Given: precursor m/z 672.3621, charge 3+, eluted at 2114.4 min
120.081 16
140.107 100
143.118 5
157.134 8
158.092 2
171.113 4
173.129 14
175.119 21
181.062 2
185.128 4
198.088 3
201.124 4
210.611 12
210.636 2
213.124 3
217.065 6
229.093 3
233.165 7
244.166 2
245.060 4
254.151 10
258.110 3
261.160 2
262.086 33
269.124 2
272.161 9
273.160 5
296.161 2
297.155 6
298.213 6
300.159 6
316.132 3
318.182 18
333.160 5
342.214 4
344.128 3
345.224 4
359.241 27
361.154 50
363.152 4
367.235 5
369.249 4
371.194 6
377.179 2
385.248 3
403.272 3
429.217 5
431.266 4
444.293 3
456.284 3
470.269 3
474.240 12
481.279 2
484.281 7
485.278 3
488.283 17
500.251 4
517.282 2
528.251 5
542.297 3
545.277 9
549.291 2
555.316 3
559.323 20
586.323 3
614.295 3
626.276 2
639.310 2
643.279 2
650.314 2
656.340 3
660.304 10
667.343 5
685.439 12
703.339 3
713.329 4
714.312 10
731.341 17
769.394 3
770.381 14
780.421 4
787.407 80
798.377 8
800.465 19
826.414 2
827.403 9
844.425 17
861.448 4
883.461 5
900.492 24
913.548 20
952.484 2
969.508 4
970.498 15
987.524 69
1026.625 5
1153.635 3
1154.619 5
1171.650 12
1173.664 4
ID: M[+15.9949]NVLADALK[+56.0262]SINNAEK[+56.0262]R
Assignment confidence: 90%
Other possibilities: none
Calculated monoisotopic mass: 2014.0517 Da; Precursor error: +6.3 ppm; Cleavages seen: 14 of 16; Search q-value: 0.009; Organism: Homo sapiens; Neutral mass: 2014.064 Da
Labelled peaks: int. LA-CO = 157.134, y1-NH3 = 158.092, int. SI-CO = 173.129, y1 = 175.119, int. LA = 185.128, b2-CH4SO = 198.088, int. SI = 201.124, int. NN = 229.093, int. K[+56.0262]S-CO = 244.166, b2-NH3 = 245.060, int. K[+56.0262]S-H2O = 254.151, int. ADA = 258.110, b2 = 262.086, int. K[+56.0262]S = 272.161, b3-CH4SO = 297.155, int. LK[+56.0262] = 298.213, a3 = 333.160, y2-NH3 = 342.214, b3-NH3 = 344.128, y2 = 359.241, b3 = 361.154, int. LK[+56.0262]S-H2O = 367.235, int. ALK[+56.0262] = 369.249, int. LADA = 371.194, int. LK[+56.0262]S = 385.248, int. ALK[+56.0262]S = 456.284, y3-H2O = 470.269, b4 = 474.240, b5-CH4SO = 481.279, int. DALK[+56.0262] = 484.281, y3 = 488.283, a5 = 517.282, b5-NH3 = 528.251, y4-NH3 = 542.297, b5 = 545.277, b10-H2O^2 = 549.291, y4 = 559.323, y9^2 = 586.323, b6-NH3 = 643.279, y5-NH3 = 656.340, b6 = 660.304, b7-CH4SO = 667.343, b7-H2O = 713.329, b7-NH3 = 714.312, b7 = 731.341, y6-H2O = 769.394, y6-NH3 = 770.381, b8-CH4SO = 780.421, y6 = 787.407, b8-H2O = 826.414, b8-NH3 = 827.403, b8 = 844.425, y7-NH3 = 883.461, y7 = 900.492, y8-H2O = 969.508, y8-NH3 = 970.498, y8 = 987.524, y9-H2O = 1153.635, y9-NH3 = 1154.619, y9 = 1171.650

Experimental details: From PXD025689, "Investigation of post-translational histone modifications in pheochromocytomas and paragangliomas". Material from Homo sapiens was analysed. The sample: extract: histone enrichment, propionylation and phenyl isocyanate derivatisation. Protease for the digest: trypsin. What were the spectra measured on? Q Exactive HF.